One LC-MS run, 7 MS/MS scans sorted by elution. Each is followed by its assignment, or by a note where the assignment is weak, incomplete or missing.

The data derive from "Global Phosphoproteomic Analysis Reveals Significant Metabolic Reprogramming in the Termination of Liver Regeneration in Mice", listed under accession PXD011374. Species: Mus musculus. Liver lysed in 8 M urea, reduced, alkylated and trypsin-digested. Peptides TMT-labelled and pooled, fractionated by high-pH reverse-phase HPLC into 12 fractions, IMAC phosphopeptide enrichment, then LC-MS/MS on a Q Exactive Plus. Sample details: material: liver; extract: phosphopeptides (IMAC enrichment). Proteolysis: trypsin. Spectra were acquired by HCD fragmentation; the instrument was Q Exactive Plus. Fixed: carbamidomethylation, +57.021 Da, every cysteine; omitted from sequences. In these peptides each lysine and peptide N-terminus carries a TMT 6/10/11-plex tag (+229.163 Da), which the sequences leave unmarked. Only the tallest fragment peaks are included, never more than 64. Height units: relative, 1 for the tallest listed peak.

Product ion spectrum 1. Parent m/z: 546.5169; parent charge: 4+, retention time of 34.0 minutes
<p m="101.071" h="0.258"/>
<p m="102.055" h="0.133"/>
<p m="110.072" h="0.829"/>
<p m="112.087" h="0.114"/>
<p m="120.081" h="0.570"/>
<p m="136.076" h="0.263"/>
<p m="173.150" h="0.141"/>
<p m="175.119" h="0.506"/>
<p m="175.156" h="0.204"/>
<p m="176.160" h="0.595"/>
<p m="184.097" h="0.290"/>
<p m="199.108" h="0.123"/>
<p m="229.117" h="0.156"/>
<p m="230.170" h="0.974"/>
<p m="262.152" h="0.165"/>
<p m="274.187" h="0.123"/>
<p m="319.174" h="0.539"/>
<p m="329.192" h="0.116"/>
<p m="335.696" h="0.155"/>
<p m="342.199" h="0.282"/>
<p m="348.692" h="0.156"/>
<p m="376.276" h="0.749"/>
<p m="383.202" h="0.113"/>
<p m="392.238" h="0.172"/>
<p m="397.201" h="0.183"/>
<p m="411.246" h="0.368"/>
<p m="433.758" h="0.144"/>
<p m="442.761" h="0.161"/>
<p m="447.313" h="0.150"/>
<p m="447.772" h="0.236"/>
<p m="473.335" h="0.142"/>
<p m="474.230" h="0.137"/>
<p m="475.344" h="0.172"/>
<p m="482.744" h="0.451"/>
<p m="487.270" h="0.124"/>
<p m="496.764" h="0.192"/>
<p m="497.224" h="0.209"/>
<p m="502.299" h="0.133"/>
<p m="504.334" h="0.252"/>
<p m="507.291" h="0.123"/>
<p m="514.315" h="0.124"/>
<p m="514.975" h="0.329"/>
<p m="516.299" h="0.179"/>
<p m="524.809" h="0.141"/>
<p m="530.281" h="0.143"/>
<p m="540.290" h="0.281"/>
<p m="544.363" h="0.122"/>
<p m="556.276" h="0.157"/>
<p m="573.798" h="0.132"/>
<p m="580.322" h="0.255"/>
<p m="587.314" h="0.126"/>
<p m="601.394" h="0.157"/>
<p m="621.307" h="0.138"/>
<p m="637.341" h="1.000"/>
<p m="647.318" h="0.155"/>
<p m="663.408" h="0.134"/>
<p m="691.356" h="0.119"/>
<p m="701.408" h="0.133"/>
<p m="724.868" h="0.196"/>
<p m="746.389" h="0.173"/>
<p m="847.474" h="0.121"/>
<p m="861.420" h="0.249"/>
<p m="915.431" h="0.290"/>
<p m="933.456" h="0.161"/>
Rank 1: RQSS[Phospho]LTFQSSDPEHVR
How sure: weak
Other contenders: RQS[Phospho]SLTFQSSDPEHVR [very weak]
Localization is not certain.
Explained peaks, taking the likeliest candidate: 637.341: y5, 230.170: whole tag, 110.072: imm(H), 120.081: imm(F), 319.174: y5++, 175.119: y1, 482.744: b6-H2O++, 411.246: y3, 540.290: y4, 101.071: imm(Q), 580.322: b8-H3PO4++, 724.868: b11-H3PO4++, 516.299: b7-H3PO4++, 392.238: b5-H3PO4++, 442.761: b6-H3PO4++, 556.276: b7-H2O++, 335.696: b4-H3PO4++, 102.055: imm(E), 274.187: y2, 112.087: imm(R-NH3)

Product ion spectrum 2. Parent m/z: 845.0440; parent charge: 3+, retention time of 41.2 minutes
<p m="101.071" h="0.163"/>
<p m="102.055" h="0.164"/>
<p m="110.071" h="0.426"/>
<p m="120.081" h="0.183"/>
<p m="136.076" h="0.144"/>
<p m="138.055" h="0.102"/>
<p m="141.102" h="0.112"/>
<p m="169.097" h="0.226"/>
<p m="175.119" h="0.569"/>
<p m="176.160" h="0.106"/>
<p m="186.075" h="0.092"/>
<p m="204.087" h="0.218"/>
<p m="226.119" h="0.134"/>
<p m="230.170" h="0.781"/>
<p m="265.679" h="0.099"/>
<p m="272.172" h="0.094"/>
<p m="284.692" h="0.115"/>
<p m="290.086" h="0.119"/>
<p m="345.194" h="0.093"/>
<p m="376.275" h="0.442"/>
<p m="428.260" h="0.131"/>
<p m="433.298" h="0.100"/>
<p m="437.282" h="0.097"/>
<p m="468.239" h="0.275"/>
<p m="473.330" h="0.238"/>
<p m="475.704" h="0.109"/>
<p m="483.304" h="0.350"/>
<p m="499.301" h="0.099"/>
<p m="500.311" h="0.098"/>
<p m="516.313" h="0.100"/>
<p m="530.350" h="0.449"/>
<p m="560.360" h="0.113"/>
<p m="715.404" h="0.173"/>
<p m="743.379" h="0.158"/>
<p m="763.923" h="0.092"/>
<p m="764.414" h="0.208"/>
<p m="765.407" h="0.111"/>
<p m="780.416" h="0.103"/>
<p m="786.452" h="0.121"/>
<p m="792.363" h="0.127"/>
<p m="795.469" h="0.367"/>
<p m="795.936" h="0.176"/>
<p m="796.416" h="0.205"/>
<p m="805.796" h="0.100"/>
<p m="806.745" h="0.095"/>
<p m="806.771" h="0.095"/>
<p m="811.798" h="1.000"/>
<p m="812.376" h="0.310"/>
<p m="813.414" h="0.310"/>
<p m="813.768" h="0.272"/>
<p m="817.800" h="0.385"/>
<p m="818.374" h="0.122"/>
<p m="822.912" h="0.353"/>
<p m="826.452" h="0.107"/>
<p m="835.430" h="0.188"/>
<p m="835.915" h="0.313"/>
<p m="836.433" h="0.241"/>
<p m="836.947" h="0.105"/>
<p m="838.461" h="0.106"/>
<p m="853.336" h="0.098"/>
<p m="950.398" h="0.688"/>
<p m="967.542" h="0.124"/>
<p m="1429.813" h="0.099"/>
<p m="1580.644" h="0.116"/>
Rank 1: LRS[Phospho]WTPASSCQPSSCQTDR
How sure: weak
Other contenders: LRSWT[Phospho]PASSCQPSSCQTDR [weak]
Localization is not certain.
Explained peaks, taking the likeliest candidate: 230.170: whole tag, 950.398: y8, 175.119: y1, 812.376: prec-H3PO4+++, 468.239: b5-H2O++, 101.071: imm(Q), 743.379: b11-H3PO4++, 428.260: b5-H3PO4++, 792.363: b11++, 1580.644: y14, 284.692: b3-H3PO4++, 475.704: y8++, 853.336: y7

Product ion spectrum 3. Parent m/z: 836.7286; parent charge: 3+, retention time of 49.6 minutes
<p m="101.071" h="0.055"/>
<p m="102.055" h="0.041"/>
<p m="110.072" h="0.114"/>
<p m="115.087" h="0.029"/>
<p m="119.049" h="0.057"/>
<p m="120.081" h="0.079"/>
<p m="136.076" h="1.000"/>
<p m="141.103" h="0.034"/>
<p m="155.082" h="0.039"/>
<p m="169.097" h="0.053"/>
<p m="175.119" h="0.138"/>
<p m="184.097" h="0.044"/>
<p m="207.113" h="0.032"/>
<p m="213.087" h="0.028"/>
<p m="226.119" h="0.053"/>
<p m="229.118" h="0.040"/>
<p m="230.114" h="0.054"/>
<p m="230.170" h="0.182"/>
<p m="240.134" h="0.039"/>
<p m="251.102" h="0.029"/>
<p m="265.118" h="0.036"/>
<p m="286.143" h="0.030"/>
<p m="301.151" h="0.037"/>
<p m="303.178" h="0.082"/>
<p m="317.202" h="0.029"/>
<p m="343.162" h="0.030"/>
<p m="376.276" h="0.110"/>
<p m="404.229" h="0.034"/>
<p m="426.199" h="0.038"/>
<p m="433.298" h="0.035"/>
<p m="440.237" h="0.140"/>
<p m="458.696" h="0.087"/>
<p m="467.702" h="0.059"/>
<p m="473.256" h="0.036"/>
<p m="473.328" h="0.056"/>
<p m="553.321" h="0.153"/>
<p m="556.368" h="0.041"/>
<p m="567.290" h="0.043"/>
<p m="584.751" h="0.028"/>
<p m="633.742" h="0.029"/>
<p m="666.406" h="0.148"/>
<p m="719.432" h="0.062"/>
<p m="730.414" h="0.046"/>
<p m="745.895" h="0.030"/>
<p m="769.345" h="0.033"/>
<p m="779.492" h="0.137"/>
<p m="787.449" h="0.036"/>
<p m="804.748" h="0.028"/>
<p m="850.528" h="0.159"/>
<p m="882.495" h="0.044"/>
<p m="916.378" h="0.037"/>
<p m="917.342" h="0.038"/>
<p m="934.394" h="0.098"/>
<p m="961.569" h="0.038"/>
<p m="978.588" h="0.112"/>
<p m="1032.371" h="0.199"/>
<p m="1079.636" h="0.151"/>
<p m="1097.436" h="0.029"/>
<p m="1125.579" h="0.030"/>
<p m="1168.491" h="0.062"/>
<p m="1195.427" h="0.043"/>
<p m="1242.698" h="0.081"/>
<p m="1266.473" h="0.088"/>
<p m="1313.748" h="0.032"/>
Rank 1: SSS[Phospho]SGSDDYAYTQALLLHQR
How sure: weak
Other contenders: SSSS[Phospho]GSDDYAYTQALLLHQR [very weak]; SSSSGS[Phospho]DDYAYTQALLLHQR [very weak]; SS[Phospho]SSGSDDYAYTQALLLHQR [very weak]
Localization is not certain.
Explained peaks, taking the likeliest candidate: 136.076: imm(Y), 1032.371: b8, 230.170: whole tag, 850.528: y7, 553.321: y4, 1079.636: y9, 666.406: y5, 440.237: y3, 175.119: y1, 779.492: y6, 110.072: imm(H), 978.588: y8, 934.394: b8-H3PO4, 1266.473: b10, 303.178: y2, 1242.698: y10, 1168.491: b10-H3PO4, 101.071: imm(Q), 230.114: TQ internal, 1195.427: b9, 917.342: b7, 961.569: y8-NH3, 301.151: TQA internal, 473.256: b3-H3PO4, 265.118: YT internal, 404.229: b2, 1313.748: y11, 317.202: b1

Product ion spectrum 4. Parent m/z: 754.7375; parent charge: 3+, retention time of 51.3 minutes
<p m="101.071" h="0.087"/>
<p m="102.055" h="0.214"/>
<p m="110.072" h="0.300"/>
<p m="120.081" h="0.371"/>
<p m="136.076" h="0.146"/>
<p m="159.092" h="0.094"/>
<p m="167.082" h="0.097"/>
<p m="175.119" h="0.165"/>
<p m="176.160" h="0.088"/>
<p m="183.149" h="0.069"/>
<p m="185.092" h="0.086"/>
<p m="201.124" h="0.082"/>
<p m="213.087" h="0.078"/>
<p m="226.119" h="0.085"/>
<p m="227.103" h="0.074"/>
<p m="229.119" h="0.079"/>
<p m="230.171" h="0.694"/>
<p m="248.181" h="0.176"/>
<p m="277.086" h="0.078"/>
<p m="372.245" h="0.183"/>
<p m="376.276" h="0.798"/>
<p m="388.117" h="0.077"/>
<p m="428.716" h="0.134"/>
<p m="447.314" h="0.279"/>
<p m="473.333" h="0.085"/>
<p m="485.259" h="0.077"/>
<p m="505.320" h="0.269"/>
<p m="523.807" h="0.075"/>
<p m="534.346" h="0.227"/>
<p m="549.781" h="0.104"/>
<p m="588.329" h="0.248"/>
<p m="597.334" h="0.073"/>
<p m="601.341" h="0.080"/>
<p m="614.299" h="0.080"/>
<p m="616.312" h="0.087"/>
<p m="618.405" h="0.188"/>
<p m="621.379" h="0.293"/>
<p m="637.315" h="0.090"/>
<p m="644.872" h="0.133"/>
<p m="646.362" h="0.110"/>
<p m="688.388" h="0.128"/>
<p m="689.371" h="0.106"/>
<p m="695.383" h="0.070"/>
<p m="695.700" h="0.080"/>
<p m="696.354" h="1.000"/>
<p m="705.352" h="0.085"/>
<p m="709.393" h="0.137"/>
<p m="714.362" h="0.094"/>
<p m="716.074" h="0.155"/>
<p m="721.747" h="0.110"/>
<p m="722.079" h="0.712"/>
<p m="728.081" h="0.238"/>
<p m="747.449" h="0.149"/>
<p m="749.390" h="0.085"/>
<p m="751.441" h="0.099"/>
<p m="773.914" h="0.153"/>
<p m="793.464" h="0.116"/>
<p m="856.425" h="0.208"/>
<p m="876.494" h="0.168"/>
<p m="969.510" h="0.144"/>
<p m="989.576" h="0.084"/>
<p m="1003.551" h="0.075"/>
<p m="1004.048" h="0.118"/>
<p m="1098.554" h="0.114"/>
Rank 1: SKS[Phospho]MTAELEELEK
How sure: weak
Other contenders: S[Phospho]KSMTAELEELEK [weak]
Localization is not certain.
Explained peaks, taking the likeliest candidate: 376.276: y1, 722.079: prec-H3PO4+++, 230.171: whole tag, 505.320: y2, 588.329: b7-H3PO4++, 102.055: imm(E), 618.405: y3, 372.245: b3-H3PO4++, 876.494: y5, 773.914: b10-H3PO4++, 747.449: y4, 709.393: b9-H3PO4++, 644.872: b8-H3PO4++, 637.315: b7++, 989.576: y6, 523.807: b6-H3PO4++

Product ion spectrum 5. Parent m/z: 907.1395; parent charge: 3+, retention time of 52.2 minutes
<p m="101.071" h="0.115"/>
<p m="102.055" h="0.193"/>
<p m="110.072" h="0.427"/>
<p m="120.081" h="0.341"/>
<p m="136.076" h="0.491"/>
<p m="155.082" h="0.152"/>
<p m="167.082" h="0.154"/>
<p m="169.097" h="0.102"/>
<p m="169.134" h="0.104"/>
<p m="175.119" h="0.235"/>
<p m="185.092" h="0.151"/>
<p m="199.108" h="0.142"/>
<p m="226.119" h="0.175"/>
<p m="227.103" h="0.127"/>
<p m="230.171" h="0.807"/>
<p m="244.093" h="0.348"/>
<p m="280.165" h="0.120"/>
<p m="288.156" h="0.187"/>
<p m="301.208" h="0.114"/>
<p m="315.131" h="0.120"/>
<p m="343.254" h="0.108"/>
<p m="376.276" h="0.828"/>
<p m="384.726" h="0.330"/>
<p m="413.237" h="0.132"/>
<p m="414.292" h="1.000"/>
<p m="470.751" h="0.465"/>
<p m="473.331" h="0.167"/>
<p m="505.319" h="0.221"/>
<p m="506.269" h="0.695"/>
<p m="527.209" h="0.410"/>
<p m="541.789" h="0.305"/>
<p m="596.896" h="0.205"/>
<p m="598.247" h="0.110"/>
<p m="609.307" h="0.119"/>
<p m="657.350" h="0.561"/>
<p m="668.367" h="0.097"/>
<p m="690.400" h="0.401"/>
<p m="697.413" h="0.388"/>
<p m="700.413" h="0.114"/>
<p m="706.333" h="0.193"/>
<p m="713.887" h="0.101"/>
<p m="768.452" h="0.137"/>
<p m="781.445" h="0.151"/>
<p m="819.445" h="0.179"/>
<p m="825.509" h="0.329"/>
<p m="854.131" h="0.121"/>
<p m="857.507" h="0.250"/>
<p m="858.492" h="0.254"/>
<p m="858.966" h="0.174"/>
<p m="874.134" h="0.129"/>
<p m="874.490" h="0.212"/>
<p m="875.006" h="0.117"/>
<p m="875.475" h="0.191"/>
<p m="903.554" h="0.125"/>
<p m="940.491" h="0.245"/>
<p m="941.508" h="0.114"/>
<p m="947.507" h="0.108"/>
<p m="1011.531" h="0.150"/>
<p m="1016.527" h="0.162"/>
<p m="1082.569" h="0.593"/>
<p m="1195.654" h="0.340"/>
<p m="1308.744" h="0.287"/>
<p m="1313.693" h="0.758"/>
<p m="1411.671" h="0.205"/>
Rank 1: AIPGEAGDAAILPSLS[Phospho]QEGQEK
How sure: strong
Other contenders: none found
Explained peaks: 414.292: b2, 376.276: y1, 230.171: whole tag, 1313.693: y10-H3PO4, 1082.569: b10, 657.350: y10-H3PO4++, 527.209: PGEAGD internal, 690.400: y4, 697.413: b5, 244.093: AGD internal, 1195.654: b11, 1308.744: b12, 940.491: b8, 505.319: y2, 1411.671: y10, 706.333: y10++, 102.055: imm(E), 819.445: y5, 1016.527: y7-H3PO4, 167.082: PS-H2O internal, 155.082: PG internal, 185.092: PS internal, 1011.531: b9, 768.452: b6, 315.131: QEG internal, 101.071: imm(Q), 301.208: b1, 947.507: y6, 713.887: y11-H3PO4++

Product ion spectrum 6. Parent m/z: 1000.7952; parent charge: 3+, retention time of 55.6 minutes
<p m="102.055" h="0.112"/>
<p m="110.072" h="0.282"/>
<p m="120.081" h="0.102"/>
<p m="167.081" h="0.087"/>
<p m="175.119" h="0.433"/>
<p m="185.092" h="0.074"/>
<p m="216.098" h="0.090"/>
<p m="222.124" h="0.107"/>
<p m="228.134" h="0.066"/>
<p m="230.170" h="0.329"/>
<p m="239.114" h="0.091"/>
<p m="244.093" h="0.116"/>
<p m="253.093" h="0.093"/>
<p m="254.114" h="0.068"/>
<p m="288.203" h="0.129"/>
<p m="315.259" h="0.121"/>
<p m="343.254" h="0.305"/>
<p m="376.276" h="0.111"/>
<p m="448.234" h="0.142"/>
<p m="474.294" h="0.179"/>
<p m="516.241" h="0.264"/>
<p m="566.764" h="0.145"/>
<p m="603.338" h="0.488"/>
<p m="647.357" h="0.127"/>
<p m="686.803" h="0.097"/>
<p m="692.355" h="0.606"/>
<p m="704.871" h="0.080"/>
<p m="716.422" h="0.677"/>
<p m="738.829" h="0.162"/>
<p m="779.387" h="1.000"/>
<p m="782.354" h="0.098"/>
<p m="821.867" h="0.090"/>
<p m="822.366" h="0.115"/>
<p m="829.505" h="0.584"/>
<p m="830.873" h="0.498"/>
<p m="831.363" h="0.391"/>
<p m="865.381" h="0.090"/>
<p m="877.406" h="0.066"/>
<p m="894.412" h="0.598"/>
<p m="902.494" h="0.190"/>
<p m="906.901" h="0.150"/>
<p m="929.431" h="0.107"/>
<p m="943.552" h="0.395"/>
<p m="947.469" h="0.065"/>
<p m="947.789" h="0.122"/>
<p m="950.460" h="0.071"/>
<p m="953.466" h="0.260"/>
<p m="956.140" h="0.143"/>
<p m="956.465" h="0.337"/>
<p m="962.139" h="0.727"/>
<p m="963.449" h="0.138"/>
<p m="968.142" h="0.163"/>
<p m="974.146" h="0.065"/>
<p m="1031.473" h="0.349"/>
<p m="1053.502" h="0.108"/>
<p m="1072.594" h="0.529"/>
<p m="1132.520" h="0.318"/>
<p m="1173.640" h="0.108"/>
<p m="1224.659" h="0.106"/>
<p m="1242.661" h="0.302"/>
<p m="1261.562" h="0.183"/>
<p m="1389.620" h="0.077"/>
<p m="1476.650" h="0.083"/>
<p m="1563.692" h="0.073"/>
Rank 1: LMELLNETS[Phospho]PSSQETHDSPFCLR
How sure: very strong
Other contenders: none found
Explained peaks: 779.387: y6, 716.422: b4, 692.355: y5, 894.412: y7, 829.505: b5, 1072.594: b7, 830.873: y14++, 603.338: b3, 175.119: y1, 943.552: b6, 1031.473: y8, 230.170: whole tag, 1132.520: y9, 343.254: b1, 1242.661: b9-H3PO4, 110.072: imm(H), 516.241: y8++, 1261.562: y10, 474.294: b2, 968.142: prec-H3PO4+++, 738.829: y12++, 566.764: y9++, 448.234: y3, 288.203: y2, 315.259: a1, 244.093: NE internal, 822.366: y14-NH3++, 102.055: imm(E), 1173.640: b8, 120.081: imm(F), 782.354: y13++, 686.803: y11-NH3++, 253.093: HD internal, 239.114: TH internal, 865.381: y15-H3PO4++, 821.867: y14-H2O++, 216.098: SQ internal, 167.081: PS-H2O internal, 1476.650: y12, 1389.620: y11, 185.092: PS internal, 1563.692: y13, 228.134: LN internal

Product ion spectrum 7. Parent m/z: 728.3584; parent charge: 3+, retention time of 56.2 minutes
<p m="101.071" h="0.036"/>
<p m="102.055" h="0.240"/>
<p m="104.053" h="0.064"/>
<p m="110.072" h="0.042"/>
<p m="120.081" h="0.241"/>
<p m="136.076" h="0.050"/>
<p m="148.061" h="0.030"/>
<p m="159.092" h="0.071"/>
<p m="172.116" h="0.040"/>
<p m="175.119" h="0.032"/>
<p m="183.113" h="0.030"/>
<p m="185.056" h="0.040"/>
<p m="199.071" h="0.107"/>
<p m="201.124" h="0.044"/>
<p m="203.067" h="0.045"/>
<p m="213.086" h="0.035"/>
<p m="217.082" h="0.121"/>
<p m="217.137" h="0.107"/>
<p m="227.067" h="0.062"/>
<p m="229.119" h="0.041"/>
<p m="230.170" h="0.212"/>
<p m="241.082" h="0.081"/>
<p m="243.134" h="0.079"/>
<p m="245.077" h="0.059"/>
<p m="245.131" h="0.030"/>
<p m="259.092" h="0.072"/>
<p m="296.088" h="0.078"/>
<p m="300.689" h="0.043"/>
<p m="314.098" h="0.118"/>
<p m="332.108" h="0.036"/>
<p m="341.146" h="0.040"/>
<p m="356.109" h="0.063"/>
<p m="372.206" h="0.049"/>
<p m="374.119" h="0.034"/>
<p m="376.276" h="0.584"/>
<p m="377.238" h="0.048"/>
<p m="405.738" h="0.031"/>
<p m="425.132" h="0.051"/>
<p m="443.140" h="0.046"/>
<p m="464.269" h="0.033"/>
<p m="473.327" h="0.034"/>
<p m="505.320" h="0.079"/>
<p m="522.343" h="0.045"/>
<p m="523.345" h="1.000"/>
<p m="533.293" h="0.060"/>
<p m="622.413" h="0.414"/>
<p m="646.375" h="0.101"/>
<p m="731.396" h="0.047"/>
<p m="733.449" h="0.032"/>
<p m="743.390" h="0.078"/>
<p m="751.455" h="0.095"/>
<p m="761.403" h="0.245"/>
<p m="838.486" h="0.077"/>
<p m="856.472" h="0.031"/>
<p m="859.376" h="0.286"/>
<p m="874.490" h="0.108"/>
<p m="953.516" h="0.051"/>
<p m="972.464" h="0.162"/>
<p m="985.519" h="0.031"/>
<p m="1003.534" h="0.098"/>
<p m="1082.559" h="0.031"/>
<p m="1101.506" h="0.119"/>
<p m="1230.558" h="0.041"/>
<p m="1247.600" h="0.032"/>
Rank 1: FSS[Phospho]LDLEEDSEVFK
How sure: strong
Other contenders: none found
Explained peaks: 523.345: y2, 376.276: y1, 622.413: y3, 859.376: b5, 761.403: b5-H3PO4, 120.081: imm(F), 102.055: imm(E), 230.170: whole tag, 972.464: b6, 217.082: SE internal, 1101.506: b7, 314.098: EDS-H2O internal, 874.490: b6-H3PO4, 199.071: SE-H2O internal, 646.375: b4-H3PO4, 1003.534: b7-H3PO4, 751.455: y4, 241.082: EE-H2O internal, 243.134: LE internal, 838.486: y5, 259.092: EE internal, 356.109: EED-H2O internal, 227.067: ED-H2O internal, 533.293: b3-H3PO4, 245.077: ED internal, 953.516: y6, 377.238: b1, 203.067: DS internal, 201.124: LD-CO internal, 1230.558: b8, 229.119: LD internal, 185.056: DS-H2O internal, 332.108: EDS internal, 374.119: EED internal, 464.269: b2, 1247.600: b9-H3PO4, 733.449: y4-H2O, 1082.559: y7